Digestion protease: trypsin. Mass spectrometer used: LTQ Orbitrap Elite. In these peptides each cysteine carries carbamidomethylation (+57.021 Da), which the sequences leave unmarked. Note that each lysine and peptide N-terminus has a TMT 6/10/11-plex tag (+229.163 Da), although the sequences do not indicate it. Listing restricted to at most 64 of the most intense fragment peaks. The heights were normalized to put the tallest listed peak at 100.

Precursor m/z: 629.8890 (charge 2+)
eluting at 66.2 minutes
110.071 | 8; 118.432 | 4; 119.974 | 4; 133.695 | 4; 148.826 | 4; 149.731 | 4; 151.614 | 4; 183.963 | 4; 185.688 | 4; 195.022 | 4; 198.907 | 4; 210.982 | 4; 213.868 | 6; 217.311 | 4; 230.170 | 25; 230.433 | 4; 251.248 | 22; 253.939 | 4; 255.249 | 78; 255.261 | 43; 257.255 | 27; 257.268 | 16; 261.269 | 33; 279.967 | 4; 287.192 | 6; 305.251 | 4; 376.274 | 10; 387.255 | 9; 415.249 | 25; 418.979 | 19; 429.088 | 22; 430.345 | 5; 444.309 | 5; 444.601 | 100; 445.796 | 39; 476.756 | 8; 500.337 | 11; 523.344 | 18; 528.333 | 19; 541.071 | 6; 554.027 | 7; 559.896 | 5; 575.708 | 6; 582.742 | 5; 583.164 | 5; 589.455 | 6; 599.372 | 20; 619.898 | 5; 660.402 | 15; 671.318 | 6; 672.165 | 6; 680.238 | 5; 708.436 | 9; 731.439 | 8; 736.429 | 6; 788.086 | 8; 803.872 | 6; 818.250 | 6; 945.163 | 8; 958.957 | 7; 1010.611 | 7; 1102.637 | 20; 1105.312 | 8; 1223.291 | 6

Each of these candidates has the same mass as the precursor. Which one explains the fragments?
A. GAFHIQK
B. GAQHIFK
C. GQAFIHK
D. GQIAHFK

Option: D; peptide: GQIAHFK. Number of matched b and y ions: 2 for A, 5 for B, 4 for C and 9 for D.

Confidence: near certain
Labelled peaks:
mz,ion
376.27,y1
523.34,y2
660.40,y3
731.44,y4
287.19,b1
415.25,b2
528.33,b3
599.37,b4
736.43,b5
387.26,a2
500.34,a3
708.44,a5
110.07,imm(H)
230.17,intact tag